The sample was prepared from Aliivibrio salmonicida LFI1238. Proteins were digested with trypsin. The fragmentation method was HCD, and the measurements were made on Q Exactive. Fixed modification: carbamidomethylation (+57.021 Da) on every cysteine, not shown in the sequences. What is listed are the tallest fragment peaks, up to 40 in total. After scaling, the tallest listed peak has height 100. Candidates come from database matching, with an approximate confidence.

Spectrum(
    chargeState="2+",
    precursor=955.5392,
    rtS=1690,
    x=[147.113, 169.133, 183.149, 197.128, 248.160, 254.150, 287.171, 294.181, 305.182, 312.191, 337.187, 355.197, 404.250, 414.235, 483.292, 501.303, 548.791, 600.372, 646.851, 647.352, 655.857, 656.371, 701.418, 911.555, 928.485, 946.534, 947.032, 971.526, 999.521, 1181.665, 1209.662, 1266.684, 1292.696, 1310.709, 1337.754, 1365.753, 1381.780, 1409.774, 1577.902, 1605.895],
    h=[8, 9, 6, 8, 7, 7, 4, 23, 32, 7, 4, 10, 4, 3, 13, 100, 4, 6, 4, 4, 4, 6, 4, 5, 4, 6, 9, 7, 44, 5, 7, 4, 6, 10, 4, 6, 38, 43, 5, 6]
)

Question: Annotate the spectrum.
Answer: 147.113 y1 +K; 248.160 y2 +T; 305.182 y3 +G; 404.250 y4 +V; 501.303 y5 +P; 600.372 y6 +V; 701.418 y7 +T; 911.555 y9 +PI; 656.371 b6; 928.485 b9 +NTG; 999.521 b10 +A; 548.791 b11^2 +P; 1209.662 b12 +I; 1310.709 b13 +T; 655.857 b13^2; 1409.774 b14 +V; 1605.895 b16 +PV; 287.171 y3-H2O; 483.292 y5-H2O; 1292.696 b13-H2O; 646.851 b13-H2O^2; 971.526 a10; 1181.665 a12; 1381.780 a14; 1577.902 a16; 946.534 precursor-H2O^2; 947.032 precursor-NH3^2; 169.133 VP-CO internal; 197.128 VP internal; 254.150 PVG internal; 294.181 PIT-H2O internal; 312.191 PIT internal; 355.197 PVGT internal; 647.352 b13-H2O^2 isotope

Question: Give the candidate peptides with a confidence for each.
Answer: RGLTVENTGAPITVPVGTK
Match probability: 0.99
Other candidates: n/a

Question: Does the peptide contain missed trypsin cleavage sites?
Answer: 1, namely after R1.

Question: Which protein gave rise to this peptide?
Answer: ATP synthase subunit beta (atpD, B6EHG4), residues 65 to 83.

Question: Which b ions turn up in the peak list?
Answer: b6, b9, b10, b11, b12, b13, b14 and b16.